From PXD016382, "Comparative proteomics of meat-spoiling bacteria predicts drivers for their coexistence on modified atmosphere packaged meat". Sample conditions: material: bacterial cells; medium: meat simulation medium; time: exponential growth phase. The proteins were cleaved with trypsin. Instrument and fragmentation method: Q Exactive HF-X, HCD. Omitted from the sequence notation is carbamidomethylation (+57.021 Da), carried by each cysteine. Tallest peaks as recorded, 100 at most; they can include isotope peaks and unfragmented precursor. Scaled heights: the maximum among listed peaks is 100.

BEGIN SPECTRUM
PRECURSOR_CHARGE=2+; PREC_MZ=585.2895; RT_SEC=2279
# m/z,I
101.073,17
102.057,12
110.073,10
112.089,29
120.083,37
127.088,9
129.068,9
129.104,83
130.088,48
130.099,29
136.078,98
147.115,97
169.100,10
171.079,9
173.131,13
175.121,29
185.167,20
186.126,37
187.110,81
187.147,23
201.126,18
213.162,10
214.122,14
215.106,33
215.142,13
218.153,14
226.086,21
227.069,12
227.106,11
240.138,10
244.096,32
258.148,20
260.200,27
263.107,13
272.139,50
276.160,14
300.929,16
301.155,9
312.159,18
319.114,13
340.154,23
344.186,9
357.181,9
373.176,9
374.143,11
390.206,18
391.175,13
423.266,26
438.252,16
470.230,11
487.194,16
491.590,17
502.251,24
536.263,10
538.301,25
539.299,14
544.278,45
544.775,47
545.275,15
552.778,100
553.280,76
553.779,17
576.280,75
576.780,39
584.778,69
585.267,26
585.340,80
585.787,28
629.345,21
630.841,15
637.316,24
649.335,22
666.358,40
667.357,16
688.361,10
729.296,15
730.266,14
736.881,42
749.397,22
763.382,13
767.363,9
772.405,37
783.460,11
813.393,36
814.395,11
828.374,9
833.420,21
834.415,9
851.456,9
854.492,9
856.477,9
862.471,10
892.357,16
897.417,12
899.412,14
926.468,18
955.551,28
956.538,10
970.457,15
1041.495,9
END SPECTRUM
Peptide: QDIM(ox)QDYLK (confidence 0.99)
PTMs: oxidation on M4
Theoretical neutral mass: 1168.5434 Da
Mass error: +18.0 ppm
Matched intensity: 34%
Bonds covered: 7 of 8
Organism: Carnobacterium maltaromaticum
Neutral mass: 1168.564 Da
Stretches of unproven order: Q1-D2
Marked peaks: a1 (101.073) | y1-H2O (129.104) | y1-NH3 (130.088) | imm Y (136.078) | y1 (147.115) | b2-H2O (226.086) | b2-NH3 (227.069) | b2 (244.096) | y2 (260.200) | b3-NH3 (340.154) | b3 (357.181) | y3 (423.266) | b4-NH3 (487.194) | y4 (538.301) | y4 13C (539.299) | precursor-H2O 2+ (576.280) | precursor-H2O 2+ 13C (576.780) | y5-NH3 (649.335) | y5 (666.358) | y5 13C (667.357) | b6-H2O (729.296) | y6-CH4SO (749.397) | y6 (813.393) | y6 13C (814.395) | b7-H2O (892.357)